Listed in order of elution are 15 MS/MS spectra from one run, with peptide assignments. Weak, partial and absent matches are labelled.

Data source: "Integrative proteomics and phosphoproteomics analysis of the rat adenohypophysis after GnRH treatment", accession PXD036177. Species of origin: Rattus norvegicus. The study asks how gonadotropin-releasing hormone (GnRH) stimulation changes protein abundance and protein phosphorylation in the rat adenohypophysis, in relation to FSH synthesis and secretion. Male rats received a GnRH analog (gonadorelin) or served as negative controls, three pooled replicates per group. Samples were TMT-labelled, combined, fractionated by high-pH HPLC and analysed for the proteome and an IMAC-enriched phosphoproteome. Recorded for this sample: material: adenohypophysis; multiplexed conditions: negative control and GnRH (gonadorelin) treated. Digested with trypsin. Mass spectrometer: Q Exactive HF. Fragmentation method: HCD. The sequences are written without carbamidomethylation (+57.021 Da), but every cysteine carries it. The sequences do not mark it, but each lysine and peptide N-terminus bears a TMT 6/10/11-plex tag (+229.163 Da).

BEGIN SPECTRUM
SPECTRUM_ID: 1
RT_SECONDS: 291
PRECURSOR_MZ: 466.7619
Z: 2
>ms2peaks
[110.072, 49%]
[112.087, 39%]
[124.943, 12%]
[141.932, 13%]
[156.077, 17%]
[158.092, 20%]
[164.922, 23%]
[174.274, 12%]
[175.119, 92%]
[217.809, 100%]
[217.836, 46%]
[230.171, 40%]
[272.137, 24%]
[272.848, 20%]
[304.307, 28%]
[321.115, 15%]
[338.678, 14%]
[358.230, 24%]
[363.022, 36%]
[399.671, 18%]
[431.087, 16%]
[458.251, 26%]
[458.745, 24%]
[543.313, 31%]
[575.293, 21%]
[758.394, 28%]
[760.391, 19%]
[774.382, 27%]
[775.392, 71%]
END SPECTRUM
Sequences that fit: no reliable match
Measured neutral mass: 931.509 Da

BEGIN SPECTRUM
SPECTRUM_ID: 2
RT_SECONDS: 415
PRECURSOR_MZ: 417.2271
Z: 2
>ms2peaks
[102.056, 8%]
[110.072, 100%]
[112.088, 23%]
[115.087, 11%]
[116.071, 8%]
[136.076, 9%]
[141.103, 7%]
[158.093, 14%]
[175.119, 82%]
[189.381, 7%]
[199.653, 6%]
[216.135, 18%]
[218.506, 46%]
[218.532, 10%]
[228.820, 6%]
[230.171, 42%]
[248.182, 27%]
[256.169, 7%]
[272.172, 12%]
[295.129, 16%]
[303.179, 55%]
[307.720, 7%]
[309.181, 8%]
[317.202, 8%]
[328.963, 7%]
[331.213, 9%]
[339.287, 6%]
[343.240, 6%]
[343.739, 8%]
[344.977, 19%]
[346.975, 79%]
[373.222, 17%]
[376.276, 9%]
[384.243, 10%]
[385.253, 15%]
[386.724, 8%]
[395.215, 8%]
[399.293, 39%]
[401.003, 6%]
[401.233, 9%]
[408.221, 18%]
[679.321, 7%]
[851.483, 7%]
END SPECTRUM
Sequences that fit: not identified
Measured neutral mass: 832.440 Da

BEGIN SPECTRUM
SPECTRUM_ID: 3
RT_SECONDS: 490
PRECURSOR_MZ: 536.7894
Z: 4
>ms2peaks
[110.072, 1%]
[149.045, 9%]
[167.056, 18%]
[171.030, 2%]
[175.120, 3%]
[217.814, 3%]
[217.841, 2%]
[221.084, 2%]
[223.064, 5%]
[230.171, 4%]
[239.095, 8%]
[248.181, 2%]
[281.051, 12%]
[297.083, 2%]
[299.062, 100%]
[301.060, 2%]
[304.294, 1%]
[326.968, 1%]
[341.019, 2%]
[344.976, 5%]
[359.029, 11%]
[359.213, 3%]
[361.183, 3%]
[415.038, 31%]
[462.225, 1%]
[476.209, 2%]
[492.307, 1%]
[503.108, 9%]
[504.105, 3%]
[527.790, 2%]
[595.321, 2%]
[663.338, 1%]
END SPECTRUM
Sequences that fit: no confident match
Measured neutral mass: 2143.128 Da

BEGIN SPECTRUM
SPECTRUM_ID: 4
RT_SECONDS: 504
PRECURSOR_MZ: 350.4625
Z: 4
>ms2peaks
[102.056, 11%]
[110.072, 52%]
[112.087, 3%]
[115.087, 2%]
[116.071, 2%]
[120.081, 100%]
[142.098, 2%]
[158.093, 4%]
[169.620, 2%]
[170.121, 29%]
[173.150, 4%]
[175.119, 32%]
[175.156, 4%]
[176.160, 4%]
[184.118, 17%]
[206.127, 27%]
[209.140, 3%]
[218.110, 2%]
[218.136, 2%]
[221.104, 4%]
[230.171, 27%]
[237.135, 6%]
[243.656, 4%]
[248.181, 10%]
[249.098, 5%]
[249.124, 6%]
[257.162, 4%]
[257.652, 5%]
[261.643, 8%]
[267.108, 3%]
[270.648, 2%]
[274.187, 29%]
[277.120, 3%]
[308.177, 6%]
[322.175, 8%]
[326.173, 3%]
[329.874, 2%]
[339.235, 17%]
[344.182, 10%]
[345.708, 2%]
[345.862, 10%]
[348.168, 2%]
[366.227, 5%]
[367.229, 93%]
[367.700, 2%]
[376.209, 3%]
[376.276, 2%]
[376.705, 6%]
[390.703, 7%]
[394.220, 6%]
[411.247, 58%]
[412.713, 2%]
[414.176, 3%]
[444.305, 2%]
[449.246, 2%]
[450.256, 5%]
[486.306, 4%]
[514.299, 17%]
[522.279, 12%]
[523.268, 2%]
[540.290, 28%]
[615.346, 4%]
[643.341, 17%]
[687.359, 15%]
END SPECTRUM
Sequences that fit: not identified
Measured neutral mass: 1397.821 Da

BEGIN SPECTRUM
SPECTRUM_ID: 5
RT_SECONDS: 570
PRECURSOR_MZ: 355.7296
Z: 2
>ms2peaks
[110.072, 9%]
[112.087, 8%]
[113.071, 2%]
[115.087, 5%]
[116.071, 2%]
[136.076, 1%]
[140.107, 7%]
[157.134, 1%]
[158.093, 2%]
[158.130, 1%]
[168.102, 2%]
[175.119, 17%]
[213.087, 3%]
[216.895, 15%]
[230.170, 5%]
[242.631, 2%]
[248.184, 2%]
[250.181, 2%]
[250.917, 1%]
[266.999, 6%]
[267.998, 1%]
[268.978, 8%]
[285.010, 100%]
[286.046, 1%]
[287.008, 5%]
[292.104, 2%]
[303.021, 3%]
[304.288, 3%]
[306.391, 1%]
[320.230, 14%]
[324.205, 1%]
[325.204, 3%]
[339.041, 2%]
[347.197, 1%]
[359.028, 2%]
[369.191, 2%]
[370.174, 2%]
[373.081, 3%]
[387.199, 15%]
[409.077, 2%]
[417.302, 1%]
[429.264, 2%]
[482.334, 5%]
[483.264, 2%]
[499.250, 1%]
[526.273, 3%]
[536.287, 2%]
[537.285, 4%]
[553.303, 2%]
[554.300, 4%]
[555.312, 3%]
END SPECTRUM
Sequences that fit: not identified
Measured neutral mass: 709.445 Da

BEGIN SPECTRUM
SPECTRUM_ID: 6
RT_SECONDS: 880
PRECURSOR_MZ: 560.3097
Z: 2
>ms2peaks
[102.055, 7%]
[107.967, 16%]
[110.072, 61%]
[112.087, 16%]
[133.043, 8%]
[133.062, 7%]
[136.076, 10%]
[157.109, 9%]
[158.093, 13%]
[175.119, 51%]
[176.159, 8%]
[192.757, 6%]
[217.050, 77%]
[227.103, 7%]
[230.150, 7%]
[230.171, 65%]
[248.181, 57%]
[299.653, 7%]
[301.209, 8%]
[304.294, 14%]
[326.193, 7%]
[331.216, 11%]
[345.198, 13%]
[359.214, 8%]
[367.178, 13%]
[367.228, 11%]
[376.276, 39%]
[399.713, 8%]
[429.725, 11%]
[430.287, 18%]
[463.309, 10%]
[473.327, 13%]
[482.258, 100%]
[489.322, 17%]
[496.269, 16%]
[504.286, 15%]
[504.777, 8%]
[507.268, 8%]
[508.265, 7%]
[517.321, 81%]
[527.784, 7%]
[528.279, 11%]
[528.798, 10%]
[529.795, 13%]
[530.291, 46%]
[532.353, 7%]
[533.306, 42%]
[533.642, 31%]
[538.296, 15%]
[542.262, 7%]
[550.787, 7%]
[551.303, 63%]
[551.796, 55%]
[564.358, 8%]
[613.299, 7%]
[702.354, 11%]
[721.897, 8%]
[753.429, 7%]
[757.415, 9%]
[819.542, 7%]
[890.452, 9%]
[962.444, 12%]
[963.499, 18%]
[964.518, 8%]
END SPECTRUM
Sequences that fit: unidentified
Measured neutral mass: 1118.605 Da

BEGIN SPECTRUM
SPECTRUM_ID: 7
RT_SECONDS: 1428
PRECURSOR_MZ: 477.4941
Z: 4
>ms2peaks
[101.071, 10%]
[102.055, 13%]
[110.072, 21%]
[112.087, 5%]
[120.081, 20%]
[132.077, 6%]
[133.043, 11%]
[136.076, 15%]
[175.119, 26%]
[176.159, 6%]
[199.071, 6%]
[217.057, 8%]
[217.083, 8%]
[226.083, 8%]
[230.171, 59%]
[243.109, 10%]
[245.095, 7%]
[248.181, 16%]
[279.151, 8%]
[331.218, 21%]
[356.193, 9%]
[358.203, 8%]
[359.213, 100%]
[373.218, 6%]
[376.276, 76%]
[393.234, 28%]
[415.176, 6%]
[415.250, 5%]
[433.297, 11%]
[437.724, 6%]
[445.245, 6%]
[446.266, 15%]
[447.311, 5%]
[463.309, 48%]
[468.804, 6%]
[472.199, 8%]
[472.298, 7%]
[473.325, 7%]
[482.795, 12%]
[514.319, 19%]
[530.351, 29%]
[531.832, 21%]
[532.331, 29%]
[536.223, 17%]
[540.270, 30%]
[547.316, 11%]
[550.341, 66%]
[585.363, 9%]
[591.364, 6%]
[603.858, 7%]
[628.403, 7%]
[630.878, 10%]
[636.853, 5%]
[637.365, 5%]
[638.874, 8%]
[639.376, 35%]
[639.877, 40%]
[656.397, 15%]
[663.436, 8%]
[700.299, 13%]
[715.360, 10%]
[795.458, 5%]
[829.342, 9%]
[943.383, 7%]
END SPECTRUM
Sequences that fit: no peptide assigned
Measured neutral mass: 1905.947 Da

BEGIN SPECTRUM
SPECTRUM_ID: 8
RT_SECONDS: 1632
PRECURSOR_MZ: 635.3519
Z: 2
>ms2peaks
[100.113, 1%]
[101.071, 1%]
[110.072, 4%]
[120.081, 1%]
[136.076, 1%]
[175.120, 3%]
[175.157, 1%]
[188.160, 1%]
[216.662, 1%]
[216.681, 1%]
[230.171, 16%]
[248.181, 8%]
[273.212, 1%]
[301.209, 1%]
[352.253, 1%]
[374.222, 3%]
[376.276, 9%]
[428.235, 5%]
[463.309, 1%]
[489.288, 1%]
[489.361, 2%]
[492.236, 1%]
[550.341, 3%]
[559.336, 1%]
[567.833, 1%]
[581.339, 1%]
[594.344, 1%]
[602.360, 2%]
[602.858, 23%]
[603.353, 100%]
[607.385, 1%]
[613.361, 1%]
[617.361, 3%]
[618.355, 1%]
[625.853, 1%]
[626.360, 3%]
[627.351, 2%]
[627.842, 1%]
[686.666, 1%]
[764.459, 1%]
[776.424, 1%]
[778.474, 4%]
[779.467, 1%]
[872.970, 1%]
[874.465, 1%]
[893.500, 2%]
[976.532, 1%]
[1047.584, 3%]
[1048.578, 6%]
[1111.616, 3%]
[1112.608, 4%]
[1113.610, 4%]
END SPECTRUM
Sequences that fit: {"M[Oxidation]DGMTIK": "tentative, 45%", "M[Oxidation]DMGTIK": "doubtful, 20%"}
Measured neutral mass: 1268.689 Da
Identified fragments under the best match: 603.353 prec-64^2+, 230.171 whole tag, 376.276 y1, 428.235 b2-64, 778.474 y5, 893.500 y6, 489.361 y2, 492.236 b2

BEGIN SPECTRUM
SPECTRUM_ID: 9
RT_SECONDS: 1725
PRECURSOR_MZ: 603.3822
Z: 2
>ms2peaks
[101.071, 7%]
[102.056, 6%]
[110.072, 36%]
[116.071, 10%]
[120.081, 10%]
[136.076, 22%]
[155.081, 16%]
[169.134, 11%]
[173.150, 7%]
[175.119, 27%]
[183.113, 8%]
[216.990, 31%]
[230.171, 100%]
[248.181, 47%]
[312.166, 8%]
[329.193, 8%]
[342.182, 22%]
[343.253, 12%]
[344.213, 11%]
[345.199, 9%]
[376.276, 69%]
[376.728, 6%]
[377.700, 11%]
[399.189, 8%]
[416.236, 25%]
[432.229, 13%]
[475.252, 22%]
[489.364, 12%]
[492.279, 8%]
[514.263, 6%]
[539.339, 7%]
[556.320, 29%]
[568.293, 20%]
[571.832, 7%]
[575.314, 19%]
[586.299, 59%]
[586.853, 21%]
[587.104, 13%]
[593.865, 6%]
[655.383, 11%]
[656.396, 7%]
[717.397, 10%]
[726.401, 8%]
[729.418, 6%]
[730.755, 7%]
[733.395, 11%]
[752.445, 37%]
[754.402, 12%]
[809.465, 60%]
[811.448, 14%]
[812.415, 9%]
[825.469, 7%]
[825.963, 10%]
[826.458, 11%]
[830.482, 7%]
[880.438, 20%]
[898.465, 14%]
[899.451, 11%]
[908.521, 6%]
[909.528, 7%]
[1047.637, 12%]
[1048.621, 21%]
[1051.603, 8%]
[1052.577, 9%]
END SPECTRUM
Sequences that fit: {"DSTAIIK": "tentative, 45%"}
Measured neutral mass: 1204.750 Da
Identified fragments: 230.171 whole tag, 376.276 y1, 586.299 b4-18, 432.229 b2, 489.364 y2, 717.397 b5, 345.199 b1, 830.482 b6

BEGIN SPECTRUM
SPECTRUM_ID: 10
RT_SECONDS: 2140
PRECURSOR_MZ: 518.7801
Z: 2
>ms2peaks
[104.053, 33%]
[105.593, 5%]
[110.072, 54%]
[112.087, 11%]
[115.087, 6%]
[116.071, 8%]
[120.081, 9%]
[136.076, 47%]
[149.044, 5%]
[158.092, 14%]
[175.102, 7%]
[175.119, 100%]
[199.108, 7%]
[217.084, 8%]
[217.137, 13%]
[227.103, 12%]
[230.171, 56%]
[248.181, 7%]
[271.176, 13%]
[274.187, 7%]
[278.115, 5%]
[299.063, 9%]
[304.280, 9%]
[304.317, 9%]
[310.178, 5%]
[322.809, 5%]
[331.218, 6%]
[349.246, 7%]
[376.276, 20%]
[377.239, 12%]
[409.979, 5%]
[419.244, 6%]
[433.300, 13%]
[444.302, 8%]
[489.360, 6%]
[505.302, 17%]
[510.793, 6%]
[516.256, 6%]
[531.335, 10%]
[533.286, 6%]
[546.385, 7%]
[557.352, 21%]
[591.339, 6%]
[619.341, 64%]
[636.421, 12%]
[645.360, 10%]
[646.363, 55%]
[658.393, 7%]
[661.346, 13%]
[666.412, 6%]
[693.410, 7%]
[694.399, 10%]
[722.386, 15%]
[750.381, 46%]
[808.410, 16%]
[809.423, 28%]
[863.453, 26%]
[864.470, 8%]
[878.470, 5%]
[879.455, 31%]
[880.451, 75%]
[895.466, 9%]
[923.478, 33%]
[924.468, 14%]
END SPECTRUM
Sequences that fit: no reliable match
Measured neutral mass: 1035.546 Da

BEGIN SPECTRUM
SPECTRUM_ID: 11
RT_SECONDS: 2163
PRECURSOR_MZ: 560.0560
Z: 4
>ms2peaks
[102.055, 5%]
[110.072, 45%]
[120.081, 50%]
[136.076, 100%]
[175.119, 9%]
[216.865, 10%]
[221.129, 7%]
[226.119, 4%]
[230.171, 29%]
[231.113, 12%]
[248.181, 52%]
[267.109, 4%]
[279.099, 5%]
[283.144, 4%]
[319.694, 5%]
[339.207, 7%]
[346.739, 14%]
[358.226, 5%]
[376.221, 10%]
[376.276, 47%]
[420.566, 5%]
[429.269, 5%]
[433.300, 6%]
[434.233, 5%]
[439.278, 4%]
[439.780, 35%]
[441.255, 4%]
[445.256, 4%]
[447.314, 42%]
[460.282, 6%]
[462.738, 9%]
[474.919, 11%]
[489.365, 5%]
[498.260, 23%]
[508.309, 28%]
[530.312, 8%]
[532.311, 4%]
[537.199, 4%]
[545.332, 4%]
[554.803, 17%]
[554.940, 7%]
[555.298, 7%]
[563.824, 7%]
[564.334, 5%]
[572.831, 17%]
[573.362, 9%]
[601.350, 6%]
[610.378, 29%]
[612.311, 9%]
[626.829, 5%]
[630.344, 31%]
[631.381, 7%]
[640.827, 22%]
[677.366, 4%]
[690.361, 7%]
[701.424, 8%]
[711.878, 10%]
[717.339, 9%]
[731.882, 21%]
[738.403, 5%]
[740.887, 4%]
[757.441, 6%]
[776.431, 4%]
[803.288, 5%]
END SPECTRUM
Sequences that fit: none found
Measured neutral mass: 2236.195 Da

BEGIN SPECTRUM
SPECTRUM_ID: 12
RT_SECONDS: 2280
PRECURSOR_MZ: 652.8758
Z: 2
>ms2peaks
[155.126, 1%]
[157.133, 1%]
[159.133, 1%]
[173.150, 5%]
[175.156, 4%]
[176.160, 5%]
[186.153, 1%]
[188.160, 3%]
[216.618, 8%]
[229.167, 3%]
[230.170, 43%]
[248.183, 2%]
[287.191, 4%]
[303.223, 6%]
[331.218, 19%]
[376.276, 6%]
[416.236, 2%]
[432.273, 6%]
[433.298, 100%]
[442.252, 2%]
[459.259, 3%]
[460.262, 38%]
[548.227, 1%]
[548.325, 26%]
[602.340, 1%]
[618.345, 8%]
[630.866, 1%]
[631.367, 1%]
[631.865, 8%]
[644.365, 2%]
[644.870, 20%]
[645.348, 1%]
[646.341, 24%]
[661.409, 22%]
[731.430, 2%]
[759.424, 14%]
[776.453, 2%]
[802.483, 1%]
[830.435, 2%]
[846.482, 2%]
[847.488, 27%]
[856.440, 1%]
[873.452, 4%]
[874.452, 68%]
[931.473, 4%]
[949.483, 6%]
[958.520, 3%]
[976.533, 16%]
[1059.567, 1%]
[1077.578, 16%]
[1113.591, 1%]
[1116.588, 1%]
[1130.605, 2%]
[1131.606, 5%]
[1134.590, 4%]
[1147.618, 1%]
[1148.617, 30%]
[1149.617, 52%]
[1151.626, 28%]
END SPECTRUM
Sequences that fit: {"TTWARERR": "tentative, 40%"}
Measured neutral mass: 1303.737 Da
Identified fragments: 230.170 whole tag, 460.262 y3, 331.218 b1, 618.345 b3, 303.223 a1, 432.273 b2, 442.252 y3-18, 644.365 prec-17^2+, 856.440 y6-17, 1113.591 b7-17

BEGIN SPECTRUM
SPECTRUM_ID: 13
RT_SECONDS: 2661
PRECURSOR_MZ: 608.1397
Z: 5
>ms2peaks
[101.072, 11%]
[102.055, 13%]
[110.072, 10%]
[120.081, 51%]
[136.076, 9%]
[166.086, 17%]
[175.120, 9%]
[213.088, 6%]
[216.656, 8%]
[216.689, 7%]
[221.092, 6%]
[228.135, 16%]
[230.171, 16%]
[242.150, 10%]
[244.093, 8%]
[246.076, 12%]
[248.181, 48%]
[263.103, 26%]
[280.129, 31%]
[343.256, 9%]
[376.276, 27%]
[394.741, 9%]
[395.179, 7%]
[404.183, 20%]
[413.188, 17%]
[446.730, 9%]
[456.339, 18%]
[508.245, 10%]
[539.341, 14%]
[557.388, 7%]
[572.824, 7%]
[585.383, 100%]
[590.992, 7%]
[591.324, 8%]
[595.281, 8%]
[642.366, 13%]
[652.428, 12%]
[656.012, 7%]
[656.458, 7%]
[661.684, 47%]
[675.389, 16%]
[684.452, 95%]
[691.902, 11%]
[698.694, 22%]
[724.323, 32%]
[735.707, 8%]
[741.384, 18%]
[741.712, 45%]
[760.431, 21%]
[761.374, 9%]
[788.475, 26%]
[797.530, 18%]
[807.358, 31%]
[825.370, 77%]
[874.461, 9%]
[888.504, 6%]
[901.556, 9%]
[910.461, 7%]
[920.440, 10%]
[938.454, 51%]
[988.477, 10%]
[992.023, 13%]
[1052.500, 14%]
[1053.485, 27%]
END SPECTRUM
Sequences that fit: unknown
Measured neutral mass: 3035.662 Da

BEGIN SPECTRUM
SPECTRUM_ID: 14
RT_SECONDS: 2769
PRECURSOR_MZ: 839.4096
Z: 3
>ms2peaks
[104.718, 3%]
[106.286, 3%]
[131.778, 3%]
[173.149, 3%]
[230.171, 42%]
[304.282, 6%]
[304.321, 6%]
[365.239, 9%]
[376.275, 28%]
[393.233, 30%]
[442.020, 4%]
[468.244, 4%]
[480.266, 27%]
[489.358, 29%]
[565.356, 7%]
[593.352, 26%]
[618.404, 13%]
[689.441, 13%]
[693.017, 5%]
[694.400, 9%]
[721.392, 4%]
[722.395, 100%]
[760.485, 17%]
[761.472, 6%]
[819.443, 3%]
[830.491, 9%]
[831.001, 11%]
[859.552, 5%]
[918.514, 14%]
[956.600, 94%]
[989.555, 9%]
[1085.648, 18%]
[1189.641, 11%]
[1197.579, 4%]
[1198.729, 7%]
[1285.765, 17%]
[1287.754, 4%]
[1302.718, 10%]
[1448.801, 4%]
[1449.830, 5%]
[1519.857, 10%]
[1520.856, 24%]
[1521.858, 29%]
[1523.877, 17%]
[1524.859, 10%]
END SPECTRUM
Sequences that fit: unknown
Measured neutral mass: 2515.207 Da
A peptide near this m/z would explain some peaks: YSLEPVAAELK, charge 2, m/z 839.50; its peaks: 376.275 y1, 480.266 b2, 489.358 y2, 593.352 b3, 618.404 y3, 689.441 y4, 722.395 b4, 819.443 b5, 918.514 b6, 956.600 y7, 989.555 b7, 1085.648 y8, 1198.729 y9, 1302.718 b10

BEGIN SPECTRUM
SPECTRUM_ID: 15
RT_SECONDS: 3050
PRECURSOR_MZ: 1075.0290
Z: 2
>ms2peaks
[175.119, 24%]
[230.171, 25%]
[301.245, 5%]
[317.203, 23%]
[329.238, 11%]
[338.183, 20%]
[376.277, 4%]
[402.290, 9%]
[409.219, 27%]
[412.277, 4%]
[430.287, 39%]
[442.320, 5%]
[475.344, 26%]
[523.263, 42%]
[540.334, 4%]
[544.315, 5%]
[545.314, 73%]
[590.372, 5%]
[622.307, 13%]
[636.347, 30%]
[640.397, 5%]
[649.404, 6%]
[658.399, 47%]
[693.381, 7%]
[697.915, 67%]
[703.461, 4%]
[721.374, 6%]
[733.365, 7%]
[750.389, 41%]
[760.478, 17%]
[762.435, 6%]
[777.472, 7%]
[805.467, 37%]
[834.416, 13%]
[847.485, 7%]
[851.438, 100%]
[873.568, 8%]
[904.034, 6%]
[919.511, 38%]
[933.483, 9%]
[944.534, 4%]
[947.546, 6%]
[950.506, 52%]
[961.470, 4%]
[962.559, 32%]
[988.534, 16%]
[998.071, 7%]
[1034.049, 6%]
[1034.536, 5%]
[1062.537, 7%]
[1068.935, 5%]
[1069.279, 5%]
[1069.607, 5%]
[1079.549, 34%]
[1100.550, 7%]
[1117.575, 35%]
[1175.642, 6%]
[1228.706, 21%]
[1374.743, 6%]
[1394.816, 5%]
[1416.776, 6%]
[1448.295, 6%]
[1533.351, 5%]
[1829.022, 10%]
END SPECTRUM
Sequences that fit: not identified
Measured neutral mass: 2148.043 Da